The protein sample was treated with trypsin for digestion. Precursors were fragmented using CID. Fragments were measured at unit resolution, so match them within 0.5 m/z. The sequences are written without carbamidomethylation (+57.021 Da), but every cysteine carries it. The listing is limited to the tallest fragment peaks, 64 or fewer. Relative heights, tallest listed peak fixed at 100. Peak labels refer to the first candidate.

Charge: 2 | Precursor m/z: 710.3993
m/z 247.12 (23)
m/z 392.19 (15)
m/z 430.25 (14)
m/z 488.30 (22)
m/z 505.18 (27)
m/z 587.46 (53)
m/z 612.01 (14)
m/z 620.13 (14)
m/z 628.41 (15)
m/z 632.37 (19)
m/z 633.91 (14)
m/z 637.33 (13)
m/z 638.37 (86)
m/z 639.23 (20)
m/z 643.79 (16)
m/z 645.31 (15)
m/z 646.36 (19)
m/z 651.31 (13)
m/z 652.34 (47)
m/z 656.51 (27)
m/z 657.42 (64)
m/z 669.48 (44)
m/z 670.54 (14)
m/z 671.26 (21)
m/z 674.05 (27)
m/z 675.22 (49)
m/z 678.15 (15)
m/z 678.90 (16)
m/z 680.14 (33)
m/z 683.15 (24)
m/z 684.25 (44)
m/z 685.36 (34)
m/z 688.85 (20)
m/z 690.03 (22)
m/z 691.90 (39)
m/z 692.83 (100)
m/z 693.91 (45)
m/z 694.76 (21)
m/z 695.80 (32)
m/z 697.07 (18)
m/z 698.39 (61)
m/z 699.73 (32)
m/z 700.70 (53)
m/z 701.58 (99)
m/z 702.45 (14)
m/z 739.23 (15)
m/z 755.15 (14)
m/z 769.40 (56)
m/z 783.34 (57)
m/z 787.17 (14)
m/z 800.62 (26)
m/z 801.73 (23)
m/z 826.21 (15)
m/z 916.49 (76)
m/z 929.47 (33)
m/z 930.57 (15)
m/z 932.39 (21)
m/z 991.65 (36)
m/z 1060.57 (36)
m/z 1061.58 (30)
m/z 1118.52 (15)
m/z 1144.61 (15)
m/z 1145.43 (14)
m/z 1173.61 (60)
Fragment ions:
- b(2), 247.12
- y(4), 488.30
- y(5) or y(10)++, 587.46
- b(5), 620.13
- precursor-H2O++, 701.58
- y(7), 800.62
- y(8), 929.47
- y(8) isotope, 930.57
- b(8), 932.39
- y(9), 1060.57
- y(9) isotope, 1061.58
- y(10), 1173.61
Top candidate: FVLMENVVDILK
Match probability: 98%
Other contenders: none in contention
PTMs: none | Elemental formula: C66H110N14O18S | Calculated monoisotopic mass: 1418.7843 Da | Share of listed intensity explained: 22% | Bond coverage: 5 of 11 | Precursor neutral mass: 1418.784 Da | Residues whose order the peaks leave open: F1-V2, N6-V8, D9-K12